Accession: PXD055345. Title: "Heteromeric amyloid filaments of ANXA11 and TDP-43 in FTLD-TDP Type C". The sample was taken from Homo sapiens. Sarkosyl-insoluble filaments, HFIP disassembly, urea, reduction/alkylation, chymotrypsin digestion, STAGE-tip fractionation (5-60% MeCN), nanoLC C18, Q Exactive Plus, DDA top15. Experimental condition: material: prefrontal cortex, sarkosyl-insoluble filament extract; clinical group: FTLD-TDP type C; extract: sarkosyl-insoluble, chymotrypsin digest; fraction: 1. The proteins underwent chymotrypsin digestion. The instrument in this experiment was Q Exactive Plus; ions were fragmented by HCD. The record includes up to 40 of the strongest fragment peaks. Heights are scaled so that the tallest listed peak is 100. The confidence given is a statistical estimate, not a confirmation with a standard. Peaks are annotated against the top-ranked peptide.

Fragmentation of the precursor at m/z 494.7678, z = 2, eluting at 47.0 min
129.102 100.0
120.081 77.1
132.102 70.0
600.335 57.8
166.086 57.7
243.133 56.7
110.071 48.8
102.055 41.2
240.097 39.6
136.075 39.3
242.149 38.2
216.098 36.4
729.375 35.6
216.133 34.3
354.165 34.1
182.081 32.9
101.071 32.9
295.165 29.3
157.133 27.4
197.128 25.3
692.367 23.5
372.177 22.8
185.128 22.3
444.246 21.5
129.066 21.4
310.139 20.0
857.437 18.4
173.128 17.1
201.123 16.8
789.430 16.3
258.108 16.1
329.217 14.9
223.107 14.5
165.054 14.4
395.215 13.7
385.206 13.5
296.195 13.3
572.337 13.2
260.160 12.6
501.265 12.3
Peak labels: 132.102 y1, 260.160 y2, 216.133 b2, 329.217 b3, 444.246 b4, 501.265 b5, 600.335 b6, 729.375 b7, 857.437 b8, 242.149 y2-18, 243.133 y2-17, 372.177 y3-17, 572.337 a6, 385.206 internal IDGV, 101.071 immonium Q, 102.055 immonium E
Peptide call: SKIDGVEQL 0.99
Mods: none; Monoisotopic mass: 987.5237 Da; Share of listed intensity explained: 40%; Backbone bonds with an ion: 7 of 8; Protein match: Vesicle-fusing ATPase (NSF, P46459); Protein positions: 356-364; Neutral mass: 987.521 Da; Residues whose order the peaks leave open: S1-K2